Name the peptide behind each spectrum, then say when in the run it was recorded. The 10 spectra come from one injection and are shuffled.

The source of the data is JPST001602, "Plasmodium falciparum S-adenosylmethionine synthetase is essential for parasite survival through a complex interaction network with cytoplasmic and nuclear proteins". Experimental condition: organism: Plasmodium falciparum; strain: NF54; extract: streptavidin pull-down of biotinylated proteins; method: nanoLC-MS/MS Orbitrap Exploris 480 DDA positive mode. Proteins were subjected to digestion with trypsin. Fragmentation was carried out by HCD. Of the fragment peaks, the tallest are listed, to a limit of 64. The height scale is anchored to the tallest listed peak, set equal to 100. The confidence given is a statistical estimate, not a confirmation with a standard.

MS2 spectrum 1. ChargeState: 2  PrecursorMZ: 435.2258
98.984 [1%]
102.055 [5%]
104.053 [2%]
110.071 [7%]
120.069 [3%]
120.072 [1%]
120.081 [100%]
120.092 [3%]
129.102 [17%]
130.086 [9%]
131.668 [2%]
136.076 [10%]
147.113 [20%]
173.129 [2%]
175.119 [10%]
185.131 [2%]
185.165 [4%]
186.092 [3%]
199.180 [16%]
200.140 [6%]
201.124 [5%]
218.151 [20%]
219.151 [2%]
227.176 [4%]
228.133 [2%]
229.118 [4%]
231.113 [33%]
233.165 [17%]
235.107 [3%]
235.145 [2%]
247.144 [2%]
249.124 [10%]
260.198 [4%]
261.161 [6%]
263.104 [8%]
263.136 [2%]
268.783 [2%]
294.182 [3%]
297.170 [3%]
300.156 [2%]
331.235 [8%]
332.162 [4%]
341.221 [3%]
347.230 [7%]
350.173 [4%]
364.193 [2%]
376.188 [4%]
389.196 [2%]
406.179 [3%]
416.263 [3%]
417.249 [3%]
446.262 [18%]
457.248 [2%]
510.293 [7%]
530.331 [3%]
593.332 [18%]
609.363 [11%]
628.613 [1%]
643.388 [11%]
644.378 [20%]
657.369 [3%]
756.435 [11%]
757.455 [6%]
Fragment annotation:
147.113	y1
218.151	y2
331.235	y3
446.262	y4
593.332	y5
297.170	y5++
129.102	y1-H2O
130.086	y1-NH3
200.140	y2-H2O
201.124	y2-NH3
406.179	b3-H2O
102.055	a1
249.124	a2
185.131	int. LA
229.118	int. DL
235.107	int. FD-CO
263.104	int. FD
300.156	int. DLA
376.188	int. FDL
120.081	F immonium
Call: EFFDLAK, 0.98
RT (min): 30.3

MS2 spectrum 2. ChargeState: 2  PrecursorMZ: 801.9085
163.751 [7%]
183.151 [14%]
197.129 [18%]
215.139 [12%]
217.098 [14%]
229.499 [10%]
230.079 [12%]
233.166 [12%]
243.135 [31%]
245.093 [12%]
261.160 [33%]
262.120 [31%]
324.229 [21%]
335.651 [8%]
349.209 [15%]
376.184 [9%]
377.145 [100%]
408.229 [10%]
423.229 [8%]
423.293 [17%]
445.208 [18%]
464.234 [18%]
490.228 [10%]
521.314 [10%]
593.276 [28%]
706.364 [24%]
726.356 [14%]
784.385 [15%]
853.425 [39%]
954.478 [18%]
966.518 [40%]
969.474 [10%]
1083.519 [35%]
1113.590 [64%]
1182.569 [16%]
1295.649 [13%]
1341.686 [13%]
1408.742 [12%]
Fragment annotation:
349.209	y3
464.234	y4
593.276	y5
706.364	y6
853.425	y7
966.518	y8
1113.590	y9
1341.686	y11
262.120	b2
377.145	b3
490.228	b4
245.093	b2-NH3
215.139	int. IE-CO
230.079	int. ND
233.166	int. IF-CO
243.135	int. IE
261.160	int. IF
376.184	int. DIF
408.229	int. FLF
521.314	int. IFLF
Call: FNDIFLFIEDTTK, 0.99
RT (min): 44.5

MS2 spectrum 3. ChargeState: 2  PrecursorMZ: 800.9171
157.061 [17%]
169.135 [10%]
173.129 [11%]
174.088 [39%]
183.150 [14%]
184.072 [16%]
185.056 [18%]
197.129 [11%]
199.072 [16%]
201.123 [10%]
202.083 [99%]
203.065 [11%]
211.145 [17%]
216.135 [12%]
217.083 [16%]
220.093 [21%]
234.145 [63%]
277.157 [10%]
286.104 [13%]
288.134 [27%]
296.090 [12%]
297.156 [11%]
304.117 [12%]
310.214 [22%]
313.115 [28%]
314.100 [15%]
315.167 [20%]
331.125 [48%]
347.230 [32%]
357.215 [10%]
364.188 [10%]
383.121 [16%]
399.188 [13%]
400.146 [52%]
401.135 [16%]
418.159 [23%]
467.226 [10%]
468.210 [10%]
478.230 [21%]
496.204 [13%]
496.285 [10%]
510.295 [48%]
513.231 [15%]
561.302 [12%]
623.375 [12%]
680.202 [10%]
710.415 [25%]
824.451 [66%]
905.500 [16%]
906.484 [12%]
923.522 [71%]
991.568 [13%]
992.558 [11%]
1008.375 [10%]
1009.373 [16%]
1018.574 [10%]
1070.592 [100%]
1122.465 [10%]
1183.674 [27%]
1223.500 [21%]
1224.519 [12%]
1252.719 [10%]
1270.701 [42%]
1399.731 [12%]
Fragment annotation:
234.145	y2
347.230	y3
510.295	y4
623.375	y5
710.415	y6
824.451	y7
923.522	y8
1070.592	y9
1183.674	y10
1270.701	y11
1399.731	y12
202.083	b2
331.125	b3
418.159	b4
216.135	y2-H2O
905.500	y8-H2O
906.484	y8-NH3
184.072	b2-H2O
185.056	b2-NH3
313.115	b3-H2O
314.100	b3-NH3
400.146	b4-H2O
401.135	b4-NH3
513.231	b5-H2O
174.088	a2
173.129	int. SL-CO
199.072	int. SE-H2O
201.123	int. SL
217.083	int. SE
277.157	int. LY
286.104	int. SES-H2O
297.156	int. NSL-H2O
304.117	int. SES
315.167	int. NSL
364.188	int. SLY
478.230	int. NSLY
Call: NSESLFVNSLYISK, 0.99
RT (min): 34.5

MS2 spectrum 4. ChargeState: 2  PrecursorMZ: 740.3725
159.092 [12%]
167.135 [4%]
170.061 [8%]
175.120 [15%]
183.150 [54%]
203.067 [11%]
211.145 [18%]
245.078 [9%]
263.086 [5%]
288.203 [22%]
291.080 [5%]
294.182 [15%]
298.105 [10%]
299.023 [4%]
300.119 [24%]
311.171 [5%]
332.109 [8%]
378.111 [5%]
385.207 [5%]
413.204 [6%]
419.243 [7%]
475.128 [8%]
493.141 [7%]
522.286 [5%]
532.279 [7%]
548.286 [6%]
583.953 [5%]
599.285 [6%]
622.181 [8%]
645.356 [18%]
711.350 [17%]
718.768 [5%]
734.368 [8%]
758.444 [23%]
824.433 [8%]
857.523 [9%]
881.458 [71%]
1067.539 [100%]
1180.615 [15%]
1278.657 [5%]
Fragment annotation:
175.120	y1
419.243	y3
548.286	y4
711.350	y5
824.433	y6
881.458	y7
1067.539	y8
1180.615	y9
203.067	b2
300.119	b3
413.204	b4
599.285	b5
385.207	a4
183.150	int. PI-CO
211.145	int. PI
159.092	W immonium
Call: SDPIWGLYEIMR, 0.99
RT (min): 42.8

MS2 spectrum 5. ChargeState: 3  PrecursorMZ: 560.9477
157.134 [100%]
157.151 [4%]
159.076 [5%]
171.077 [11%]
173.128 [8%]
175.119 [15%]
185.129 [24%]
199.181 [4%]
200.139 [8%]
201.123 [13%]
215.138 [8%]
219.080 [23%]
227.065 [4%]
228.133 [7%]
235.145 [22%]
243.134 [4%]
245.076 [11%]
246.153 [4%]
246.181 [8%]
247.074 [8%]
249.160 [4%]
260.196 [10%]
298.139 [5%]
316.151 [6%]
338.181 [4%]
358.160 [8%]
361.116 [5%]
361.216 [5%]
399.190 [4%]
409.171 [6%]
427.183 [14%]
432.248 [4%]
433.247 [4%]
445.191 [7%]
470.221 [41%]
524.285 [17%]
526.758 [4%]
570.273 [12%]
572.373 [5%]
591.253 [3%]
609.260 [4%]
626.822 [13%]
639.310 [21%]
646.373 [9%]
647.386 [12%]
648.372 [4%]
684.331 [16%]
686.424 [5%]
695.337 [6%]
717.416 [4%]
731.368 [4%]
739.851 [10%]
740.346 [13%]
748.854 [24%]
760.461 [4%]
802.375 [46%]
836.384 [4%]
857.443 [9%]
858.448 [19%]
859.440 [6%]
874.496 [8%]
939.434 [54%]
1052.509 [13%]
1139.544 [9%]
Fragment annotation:
175.119	y1
361.216	y3
524.285	y4
639.310	y5
802.375	y6
939.434	y7
470.221	y7++
1052.509	y8
526.758	y8++
1139.544	y9
570.273	y9++
626.822	y10++
684.331	y11++
748.854	y12++
185.129	b2
739.851	y12-H2O++
740.346	y12-NH3++
157.134	a2
173.128	int. LS-CO
201.123	int. LS
215.138	int. LE-CO
227.065	int. ED-H2O
243.134	int. LE
245.076	int. ED
298.139	int. DLS-H2O
316.151	int. DLS
338.181	int. SIH
358.160	int. LED
445.191	int. EDLS
Call: ALEDLSIHYDYSVR, 0.99
RT (min): 29.3

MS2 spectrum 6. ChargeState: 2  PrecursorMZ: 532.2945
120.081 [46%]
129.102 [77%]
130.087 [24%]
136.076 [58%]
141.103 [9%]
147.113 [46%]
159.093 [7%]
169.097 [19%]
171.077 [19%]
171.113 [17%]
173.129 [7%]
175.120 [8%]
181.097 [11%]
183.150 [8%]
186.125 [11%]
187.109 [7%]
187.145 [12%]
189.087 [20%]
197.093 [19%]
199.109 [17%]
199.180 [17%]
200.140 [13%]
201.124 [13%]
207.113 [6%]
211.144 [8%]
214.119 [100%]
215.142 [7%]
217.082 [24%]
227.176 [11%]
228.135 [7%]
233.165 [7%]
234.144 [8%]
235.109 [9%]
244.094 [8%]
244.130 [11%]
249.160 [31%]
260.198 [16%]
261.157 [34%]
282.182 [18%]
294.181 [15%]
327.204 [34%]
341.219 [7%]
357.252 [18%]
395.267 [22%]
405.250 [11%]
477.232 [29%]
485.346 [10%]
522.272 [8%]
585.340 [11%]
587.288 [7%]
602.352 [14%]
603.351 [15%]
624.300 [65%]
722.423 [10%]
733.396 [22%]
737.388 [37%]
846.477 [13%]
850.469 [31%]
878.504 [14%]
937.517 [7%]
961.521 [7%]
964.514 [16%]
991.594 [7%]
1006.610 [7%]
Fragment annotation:
147.113	y1
261.157	y2
477.232	y4
624.300	y5
737.388	y6
850.469	y7
964.514	y8
214.119	b2
327.204	b3
129.102	y1-H2O
130.087	y1-NH3
244.130	y2-NH3
197.093	b2-NH3
186.125	a2
189.087	int. SE-CO
199.180	int. LI-CO
200.140	int. NL-CO
207.113	int. FS-CO
217.082	int. SE
227.176	int. LI
228.135	int. NL
235.109	int. FS
244.094	int. EN
341.219	int. NLI
120.081	F immonium
Call: VNLIFSENK, 0.99
Probably co-isolated: KYIPTLGVEVHPLK [z=3] - y2 260.198, y3 357.252, b3 405.250, b5 603.351, y6 722.423, y9 991.594
RT (min): 28.1

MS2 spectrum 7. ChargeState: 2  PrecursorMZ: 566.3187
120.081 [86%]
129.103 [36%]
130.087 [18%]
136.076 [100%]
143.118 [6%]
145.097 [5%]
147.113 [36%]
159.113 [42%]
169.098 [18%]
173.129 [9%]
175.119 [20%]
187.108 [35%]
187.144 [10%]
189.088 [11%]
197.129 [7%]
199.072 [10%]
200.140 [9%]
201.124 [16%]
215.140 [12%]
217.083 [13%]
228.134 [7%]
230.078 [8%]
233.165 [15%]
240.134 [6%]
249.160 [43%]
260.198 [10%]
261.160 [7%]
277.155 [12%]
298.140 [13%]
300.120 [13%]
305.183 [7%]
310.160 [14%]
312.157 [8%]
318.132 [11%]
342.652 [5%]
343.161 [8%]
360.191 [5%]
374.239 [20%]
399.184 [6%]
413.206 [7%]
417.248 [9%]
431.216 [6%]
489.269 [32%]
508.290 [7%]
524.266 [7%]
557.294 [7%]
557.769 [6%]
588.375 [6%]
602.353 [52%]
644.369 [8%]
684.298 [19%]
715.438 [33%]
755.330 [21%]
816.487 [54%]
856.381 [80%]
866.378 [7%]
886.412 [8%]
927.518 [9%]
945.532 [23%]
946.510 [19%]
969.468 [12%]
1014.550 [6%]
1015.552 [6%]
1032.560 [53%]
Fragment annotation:
147.113	y1
260.198	y2
374.239	y3
489.269	y4
602.353	y5
715.438	y6
816.487	y7
945.532	y8
1032.560	y9
187.108	b2
129.103	y1-H2O
130.087	y1-NH3
927.518	y8-H2O
1014.550	y9-H2O
169.098	b2-H2O
298.140	b3-H2O
399.184	b4-H2O
159.113	a2
300.120	int. SET-H2O
318.132	int. SET
343.161	int. LDN
431.216	int. SETL
1015.552	y9-H2O isotope
Call: VSETLLDNLK, 0.99
Probably co-isolated: YLTAC(cam)AMFR [z=2] - y1 175.119, b2 277.155, y4 524.266, y5 684.298, y7 856.381, y8 969.468
RT (min): 29.4

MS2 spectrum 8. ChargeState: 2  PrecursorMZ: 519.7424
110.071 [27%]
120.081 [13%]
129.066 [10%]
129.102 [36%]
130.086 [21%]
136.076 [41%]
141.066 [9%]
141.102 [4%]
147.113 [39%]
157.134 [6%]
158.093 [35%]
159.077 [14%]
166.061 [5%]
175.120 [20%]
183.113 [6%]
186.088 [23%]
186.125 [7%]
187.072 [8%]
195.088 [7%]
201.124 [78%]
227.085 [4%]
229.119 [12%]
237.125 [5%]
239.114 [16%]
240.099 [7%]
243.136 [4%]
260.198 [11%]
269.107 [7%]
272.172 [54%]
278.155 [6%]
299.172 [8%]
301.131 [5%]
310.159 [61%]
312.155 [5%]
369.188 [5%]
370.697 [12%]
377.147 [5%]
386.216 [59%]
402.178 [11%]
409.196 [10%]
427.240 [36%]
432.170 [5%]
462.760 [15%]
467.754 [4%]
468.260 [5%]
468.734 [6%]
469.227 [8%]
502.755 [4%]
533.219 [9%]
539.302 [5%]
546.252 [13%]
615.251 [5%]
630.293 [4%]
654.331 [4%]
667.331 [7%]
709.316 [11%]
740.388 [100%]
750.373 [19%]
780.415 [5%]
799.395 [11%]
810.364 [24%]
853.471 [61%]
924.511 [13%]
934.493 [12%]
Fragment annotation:
147.113	y1
278.155	y2
409.196	y3
546.252	y4
709.316	y5
810.364	y6
229.119	b2
630.293	b5
129.102	y1-H2O
130.086	y1-NH3
312.155	b3-H2O
201.124	a2
402.178	int. TYH
432.170	int. YHM
533.219	int. TYHM
110.071	H immonium
136.076	Y immonium
Call: DLTYHMMK, 0.99
RT (min): 22.0

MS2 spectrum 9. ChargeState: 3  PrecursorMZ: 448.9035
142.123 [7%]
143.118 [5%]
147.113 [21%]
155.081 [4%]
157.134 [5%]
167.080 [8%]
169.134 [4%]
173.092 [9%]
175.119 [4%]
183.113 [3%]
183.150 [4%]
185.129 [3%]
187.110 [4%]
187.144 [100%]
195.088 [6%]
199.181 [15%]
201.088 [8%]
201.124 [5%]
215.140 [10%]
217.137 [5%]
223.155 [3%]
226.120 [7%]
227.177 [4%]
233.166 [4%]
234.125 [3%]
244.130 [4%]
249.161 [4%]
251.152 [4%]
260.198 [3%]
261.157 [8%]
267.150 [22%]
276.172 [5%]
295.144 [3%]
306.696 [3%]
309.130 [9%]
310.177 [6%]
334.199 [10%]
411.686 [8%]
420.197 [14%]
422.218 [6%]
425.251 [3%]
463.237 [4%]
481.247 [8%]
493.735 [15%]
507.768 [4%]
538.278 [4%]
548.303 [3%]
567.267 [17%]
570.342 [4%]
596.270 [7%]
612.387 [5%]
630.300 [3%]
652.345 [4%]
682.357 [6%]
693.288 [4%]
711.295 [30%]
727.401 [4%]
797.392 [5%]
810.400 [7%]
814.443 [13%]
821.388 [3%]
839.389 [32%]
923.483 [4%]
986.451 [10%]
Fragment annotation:
147.113	y1
261.157	y2
548.303	y5
810.400	y7
923.483	y8
422.218	b4
682.357	b6
797.392	b7
244.130	y2-NH3
173.092	y3-NH3++
267.150	b3-H2O
Call: LNGHIFDVSTNK, 0.99
RT (min): 24.1

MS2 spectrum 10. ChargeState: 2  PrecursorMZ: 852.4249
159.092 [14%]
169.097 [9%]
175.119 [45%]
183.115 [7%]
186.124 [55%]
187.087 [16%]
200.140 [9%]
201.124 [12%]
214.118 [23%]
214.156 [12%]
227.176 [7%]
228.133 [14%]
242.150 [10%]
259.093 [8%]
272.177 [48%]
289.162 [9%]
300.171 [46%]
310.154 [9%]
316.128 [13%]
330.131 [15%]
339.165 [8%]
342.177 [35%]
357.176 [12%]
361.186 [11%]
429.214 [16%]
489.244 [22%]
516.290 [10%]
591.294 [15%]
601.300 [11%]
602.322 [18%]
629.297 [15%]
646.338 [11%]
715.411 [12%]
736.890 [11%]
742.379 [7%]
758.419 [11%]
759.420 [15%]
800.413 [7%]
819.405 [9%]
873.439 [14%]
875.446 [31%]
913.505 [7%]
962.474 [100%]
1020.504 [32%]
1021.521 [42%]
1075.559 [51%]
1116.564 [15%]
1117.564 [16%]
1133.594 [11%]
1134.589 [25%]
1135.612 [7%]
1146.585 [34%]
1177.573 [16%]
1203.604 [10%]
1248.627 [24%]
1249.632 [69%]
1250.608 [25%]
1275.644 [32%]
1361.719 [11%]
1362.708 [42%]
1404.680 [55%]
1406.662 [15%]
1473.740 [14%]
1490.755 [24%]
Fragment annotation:
175.119	y1
361.186	y3
489.244	y4
602.322	y5
715.411	y6
875.446	y7
962.474	y8
1075.559	y9
1146.585	y10
1275.644	y11
1404.680	y12
300.171	b2
429.214	b3
629.297	b5
742.379	b6
272.177	a2
601.300	a5
183.115	int. IS-H2O
201.124	int. IS
214.156	int. IQ-CO
227.176	int. LI
242.150	int. IQ
259.093	int. EE
316.128	int. WE
330.131	int. EEA
159.092	W immonium
Call: LWEEAISC(cam)LIQADR, 0.99
Probably co-isolated: NVQIDIFDIENINR [z=2] - b2 214.118, y2 289.162, b3 342.177, y4 516.290, y6 758.419, y7 873.439, y9 1133.594, y10 1248.627
RT (min): 39.6